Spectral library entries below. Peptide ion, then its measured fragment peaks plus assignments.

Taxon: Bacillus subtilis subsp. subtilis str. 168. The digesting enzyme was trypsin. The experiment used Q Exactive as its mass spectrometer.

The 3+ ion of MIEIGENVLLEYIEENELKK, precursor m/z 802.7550
104.053 | 12 M immonium; 120.081 | 14; 129.102 | 8 y1-H2O; 136.076 | 12 Y immonium; 147.113 | 7 y1;
159.092 | 10; 171.092 | 5; 172.116 | 27; 175.119 | 6; 186.124 | 5;
187.072 | 7 int(GE); 197.129 | 5; 213.161 | 5 int(VL); 215.139 | 11 int(IE-CO); 217.137 | 100 a2;
224.041 | 6; 243.134 | 11 int(IE); 244.093 | 6 int(EN); 245.132 | 32 b2; 301.117 | 9;
305.237 | 7; 372.186 | 4; 374.176 | 17 b3; 400.185 | 5 int(GENV); 513.267 | 5;
589.296 | 9; 624.298 | 6; 787.374 | 5 b7; 853.521 | 11; 889.459 | 6 y7;
950.472 | 7; 1000.577 | 4; 1002.549 | 8 y8; 1165.602 | 14 y9; 1294.652 | 18 y10;
1407.723 | 20 y11; 1520.812 | 24 y12; 1920.001 | 11 y16; 2033.074 | 8 y17; 2163.153 | 7
How sure: 99%

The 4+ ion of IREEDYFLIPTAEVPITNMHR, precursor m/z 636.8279
120.081 | 34 F immonium; 129.103 | 3; 136.076 | 9 Y immonium; 147.113 | 3; 171.113 | 10 int(PT-CO);
175.119 | 8 y1; 181.097 | 6 int(PT-H2O); 199.108 | 11 int(PT); 199.180 | 8 int(LI-CO); 201.087 | 6 int(AE);
201.124 | 4 int(EV-CO); 224.042 | 5; 227.177 | 4 int(LI); 229.119 | 4 int(EV); 252.134 | 11 int(PTA-H2O);
270.144 | 8 int(PTA); 300.156 | 4 int(AEV); 302.134 | 7 int(TAE); 371.193 | 4; 399.188 | 32 int(PTAE);
470.260 | 7; 498.256 | 20 int(PTAEV); 557.264 | 6 y4; 643.305 | 9 b5; 658.308 | 12 y5;
806.371 | 18 b6; 868.446 | 100 y7; 925.443 | 8 a7; 953.438 | 46 b7; 967.513 | 11 y8;
1038.535 | 10; 1039.525 | 5; 1066.521 | 48 b8; 1096.557 | 5 y9; 1151.619 | 3;
1167.593 | 8 y10; 1179.601 | 7 b9; 1180.621 | 5; 1268.641 | 6 y11; 1365.697 | 36 y12
How sure: 99%

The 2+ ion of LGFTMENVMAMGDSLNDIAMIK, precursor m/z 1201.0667
120.081 | 26 F immonium; 130.086 | 8 y1-NH3; 147.113 | 17 y1; 205.101 | 6; 260.197 | 16 y2;
288.135 | 7 int(GFT-H2O); 306.145 | 9 int(GFT); 318.183 | 8 b3; 343.163 | 7 int(ENV); 391.237 | 15 y3;
401.218 | 15 b4-H2O; 419.230 | 7 b4; 456.246 | 7 int(LNDI); 462.275 | 27 y4; 474.198 | 5;
474.276 | 6; 532.253 | 7 b5-H2O; 550.270 | 10 b5; 575.253 | 7; 575.357 | 17 y5;
679.313 | 10 b6; 776.330 | 19 b7-NH3; 793.349 | 7 b7; 804.429 | 5 y7; 847.409 | 8;
875.393 | 13 b8-NH3; 892.424 | 22 b8; 1004.542 | 20 y9; 1119.541 | 8; 1176.590 | 65 y11;
1307.637 | 33 y12; 1308.620 | 25; 1378.673 | 65 y13; 1380.665 | 7; 1509.704 | 100 y14;
1608.774 | 14 y15; 1722.819 | 8 y16; 1723.808 | 10 y16 isotope; 1851.851 | 7 y17; 1852.886 | 9
How sure: 99%

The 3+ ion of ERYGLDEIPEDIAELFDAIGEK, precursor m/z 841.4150
120.081 | 6 F immonium; 129.102 | 6 y1-H2O; 147.113 | 11 y1; 185.129 | 5 int(IA); 199.108 | 11 int(PE-CO);
199.180 | 7; 201.088 | 8 int(AE); 201.123 | 7 int(LD-CO); 227.103 | 16 int(PE); 229.118 | 7 int(LD);
245.077 | 5 int(DE); 314.170 | 4 int(IAE); 326.170 | 5; 333.177 | 30 y3; 342.130 | 84 int(PED);
427.218 | 11; 446.261 | 9 y4; 455.214 | 16 int(DEIP); 517.298 | 15 y5; 526.250 | 9 int(PEDIA);
632.326 | 17 y6; 655.295 | 7 int(PEDIAE); 716.335 | 5 b6-H2O; 734.347 | 16 b6; 779.394 | 44 y7;
837.432 | 4; 863.390 | 66 b7; 892.478 | 28 y8; 948.479 | 23 a8; 958.458 | 7 b8-H2O;
976.474 | 100 b8; 1003.508 | 5 y9-H2O; 1021.521 | 35 y9; 1092.558 | 52 y10; 1202.567 | 5 b10;
1317.596 | 47 b11; 1320.664 | 12 y12; 1388.630 | 5; 1546.767 | 32 y14; 1630.761 | 5 b14
How sure: 99%

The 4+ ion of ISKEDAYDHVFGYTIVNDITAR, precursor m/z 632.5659
110.072 | 10 H immonium; 120.081 | 21 F immonium; 129.103 | 22; 136.076 | 43 Y immonium; 147.059 | 9;
175.120 | 21 y1; 185.165 | 7; 187.144 | 15 int(TI-CO); 201.124 | 8 b2; 207.113 | 19 int(AY-CO);
214.119 | 8 int(VN); 215.139 | 9 int(TI); 235.108 | 7 int(AY); 242.150 | 14; 277.118 | 14;
346.183 | 8; 347.204 | 46 y3; 350.134 | 13 int(DAY); 390.202 | 8; 460.288 | 40 y4;
475.224 | 11; 574.296 | 14 y15^3; 575.316 | 39 y5; 672.329 | 11 y6-NH3; 687.376 | 7;
689.358 | 100 y6; 771.402 | 13 y7-NH3; 788.425 | 37 y7; 816.454 | 11; 1059.476 | 13 b9;
1158.539 | 9 b10; 1362.634 | 25 b12; 1495.652 | 8; 1497.699 | 19 a13; 1525.689 | 27 b13;
1582.725 | 9; 1608.735 | 76 b14-H2O; 1626.744 | 50 b14; 1721.806 | 11 b15-H2O; 1739.822 | 11 b15
How sure: 99%